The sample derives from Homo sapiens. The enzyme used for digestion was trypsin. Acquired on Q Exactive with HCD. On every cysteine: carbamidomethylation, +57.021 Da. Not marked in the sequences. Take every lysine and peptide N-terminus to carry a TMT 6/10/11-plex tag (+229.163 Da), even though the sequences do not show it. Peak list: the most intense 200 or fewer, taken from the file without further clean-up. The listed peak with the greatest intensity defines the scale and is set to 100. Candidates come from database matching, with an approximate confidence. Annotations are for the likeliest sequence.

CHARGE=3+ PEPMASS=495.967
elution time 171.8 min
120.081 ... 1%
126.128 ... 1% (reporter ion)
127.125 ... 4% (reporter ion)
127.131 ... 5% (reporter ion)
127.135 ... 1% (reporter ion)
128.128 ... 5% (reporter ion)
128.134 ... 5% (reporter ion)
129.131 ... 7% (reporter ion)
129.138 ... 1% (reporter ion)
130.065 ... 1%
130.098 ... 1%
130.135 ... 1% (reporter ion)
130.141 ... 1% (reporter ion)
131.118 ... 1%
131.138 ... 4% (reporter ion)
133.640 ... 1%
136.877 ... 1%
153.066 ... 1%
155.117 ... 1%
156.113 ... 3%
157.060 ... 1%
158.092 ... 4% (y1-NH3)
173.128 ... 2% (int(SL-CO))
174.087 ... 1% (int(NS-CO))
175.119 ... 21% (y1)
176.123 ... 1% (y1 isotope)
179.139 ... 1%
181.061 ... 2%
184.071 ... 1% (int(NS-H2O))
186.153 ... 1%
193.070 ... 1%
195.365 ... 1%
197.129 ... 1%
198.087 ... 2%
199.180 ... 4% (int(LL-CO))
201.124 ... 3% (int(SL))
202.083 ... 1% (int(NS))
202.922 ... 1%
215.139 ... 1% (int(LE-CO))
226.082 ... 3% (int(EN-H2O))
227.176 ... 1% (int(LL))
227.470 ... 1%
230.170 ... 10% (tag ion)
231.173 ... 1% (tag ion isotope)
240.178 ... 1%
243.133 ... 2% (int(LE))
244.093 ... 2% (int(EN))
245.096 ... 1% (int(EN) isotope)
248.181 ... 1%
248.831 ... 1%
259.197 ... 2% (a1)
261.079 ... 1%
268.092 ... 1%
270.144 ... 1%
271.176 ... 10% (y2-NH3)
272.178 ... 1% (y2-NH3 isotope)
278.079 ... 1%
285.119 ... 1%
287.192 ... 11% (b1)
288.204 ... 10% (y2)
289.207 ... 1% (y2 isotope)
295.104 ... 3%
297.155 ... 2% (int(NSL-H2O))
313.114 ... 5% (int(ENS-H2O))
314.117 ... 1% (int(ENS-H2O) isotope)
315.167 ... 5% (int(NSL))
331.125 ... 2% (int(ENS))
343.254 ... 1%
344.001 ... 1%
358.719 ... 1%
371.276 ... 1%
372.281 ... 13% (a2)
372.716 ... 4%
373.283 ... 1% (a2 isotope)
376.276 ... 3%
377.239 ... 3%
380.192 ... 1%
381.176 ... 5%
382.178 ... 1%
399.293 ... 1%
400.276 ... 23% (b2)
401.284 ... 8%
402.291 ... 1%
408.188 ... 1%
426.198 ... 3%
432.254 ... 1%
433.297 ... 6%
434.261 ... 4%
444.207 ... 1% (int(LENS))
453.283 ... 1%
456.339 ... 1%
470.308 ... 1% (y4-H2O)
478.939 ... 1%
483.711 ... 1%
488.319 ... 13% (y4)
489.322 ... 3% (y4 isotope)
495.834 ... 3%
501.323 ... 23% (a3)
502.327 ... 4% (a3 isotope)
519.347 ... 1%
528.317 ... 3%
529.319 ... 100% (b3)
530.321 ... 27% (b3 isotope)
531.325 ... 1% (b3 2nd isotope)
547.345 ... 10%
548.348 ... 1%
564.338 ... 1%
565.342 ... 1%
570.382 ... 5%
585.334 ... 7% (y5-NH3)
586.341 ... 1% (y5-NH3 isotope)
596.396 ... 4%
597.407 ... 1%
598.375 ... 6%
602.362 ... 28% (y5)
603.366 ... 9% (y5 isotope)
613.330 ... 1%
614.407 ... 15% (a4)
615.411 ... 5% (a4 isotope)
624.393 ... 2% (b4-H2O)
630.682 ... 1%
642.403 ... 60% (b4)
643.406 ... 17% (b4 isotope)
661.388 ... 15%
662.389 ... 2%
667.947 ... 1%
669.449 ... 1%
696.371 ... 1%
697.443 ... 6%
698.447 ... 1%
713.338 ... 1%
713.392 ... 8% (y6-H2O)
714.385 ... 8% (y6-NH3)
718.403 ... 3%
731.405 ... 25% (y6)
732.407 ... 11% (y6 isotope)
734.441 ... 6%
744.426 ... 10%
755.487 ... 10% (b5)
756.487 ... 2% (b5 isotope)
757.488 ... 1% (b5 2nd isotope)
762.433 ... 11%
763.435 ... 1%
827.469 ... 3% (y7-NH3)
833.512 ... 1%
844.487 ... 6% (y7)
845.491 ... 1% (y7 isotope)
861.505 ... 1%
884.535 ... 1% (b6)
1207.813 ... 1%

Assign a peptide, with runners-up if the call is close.
GLELLENSLLR (confidence 99%)